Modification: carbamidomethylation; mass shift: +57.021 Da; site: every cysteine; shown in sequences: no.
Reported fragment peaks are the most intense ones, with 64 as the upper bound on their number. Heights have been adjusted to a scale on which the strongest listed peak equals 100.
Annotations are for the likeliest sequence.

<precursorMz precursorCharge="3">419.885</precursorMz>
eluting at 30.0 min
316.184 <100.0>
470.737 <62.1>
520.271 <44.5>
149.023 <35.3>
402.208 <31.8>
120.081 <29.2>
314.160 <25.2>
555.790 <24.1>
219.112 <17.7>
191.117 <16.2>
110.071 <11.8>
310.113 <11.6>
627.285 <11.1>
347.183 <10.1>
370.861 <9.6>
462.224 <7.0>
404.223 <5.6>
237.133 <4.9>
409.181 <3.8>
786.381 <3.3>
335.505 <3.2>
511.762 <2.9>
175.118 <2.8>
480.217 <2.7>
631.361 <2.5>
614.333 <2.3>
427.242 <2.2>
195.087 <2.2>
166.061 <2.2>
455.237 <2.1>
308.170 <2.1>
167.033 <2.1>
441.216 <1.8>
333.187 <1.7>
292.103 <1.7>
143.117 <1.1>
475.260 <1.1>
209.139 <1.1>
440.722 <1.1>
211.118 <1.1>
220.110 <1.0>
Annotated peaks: 175.118 y1 +R | 333.187 y3 +TG | 404.223 y4 +A | 631.361 y6 +AR | 316.184 y6^2 | 402.208 y8^2 +GD | 470.737 y9^2 +H | 314.160 y9^3 | 520.271 y10^2 +V | 347.183 y10^3 | 555.790 y11^2 +A | 370.861 y11^3 | 219.112 b2 +FA | 455.237 b4 +VH | 627.285 b6 +GD | 614.333 y6-NH3 | 786.381 y8-NH3 | 462.224 y9-NH3^2 | 511.762 y10-NH3^2 | 191.117 a2 | 427.242 a4 | 195.087 internal HG | 209.139 internal VH-CO | 237.133 internal VH | 308.170 internal AVH | 310.113 internal HGD | 409.181 internal VHGD | 110.071 immonium H | 120.081 immonium F
Shortlist:
1. FAVHGDARATGR: 99%
Chemical formula: C53H84N20O16 | Calculated mass: 1256.6374 Da | Bonds covered: 8 of 11 | Precursor neutral mass: 1256.633 Da

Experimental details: This one is from Homo sapiens. enzyme=trypsin. Fragmentation mode: HCD.